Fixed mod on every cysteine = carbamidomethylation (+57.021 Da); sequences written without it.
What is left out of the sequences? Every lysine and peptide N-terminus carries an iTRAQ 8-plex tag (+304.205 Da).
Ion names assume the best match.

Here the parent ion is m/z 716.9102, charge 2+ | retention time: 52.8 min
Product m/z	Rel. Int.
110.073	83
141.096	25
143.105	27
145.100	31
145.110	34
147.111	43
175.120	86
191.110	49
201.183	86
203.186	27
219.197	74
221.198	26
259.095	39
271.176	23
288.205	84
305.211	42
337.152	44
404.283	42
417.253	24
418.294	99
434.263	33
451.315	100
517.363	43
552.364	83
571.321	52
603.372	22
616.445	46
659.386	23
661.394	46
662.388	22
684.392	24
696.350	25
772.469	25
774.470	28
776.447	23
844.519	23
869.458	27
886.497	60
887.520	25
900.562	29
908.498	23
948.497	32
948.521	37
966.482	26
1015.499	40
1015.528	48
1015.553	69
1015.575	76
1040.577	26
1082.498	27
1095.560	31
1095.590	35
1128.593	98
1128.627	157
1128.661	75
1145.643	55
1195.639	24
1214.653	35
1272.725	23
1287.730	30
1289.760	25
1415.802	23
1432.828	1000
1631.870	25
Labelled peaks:
175.120  y1 +R
288.205  y2 +L
417.253  y3 +E
659.386  y5 +LE
772.469  y6 +L
886.497  y7 +N
1015.553  y8 +E
418.294  b1 +I
661.394  b3 +EN
774.470  b4 +L
1145.643  b7 +LEE
271.176  y2-NH3
869.458  y7-NH3
1128.593  b7-NH3
Top hit: IENLLEELR
Assignment confidence: very high
Modified residues: only the fixed ones; Bond coverage: 7 of 8; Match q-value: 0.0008; Order not fixed by the main ion series: L5-E6

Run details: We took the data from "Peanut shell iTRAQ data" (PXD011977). Species sampled: Arachis hypogaea. Conditions of this sample: run type: fraction series; material: shell; extract: high-pH reversed-phase peptide fraction; itraq channels: mixed treatment conditions. Protease used: trypsin. Acquisition was done on TripleTOF 5600.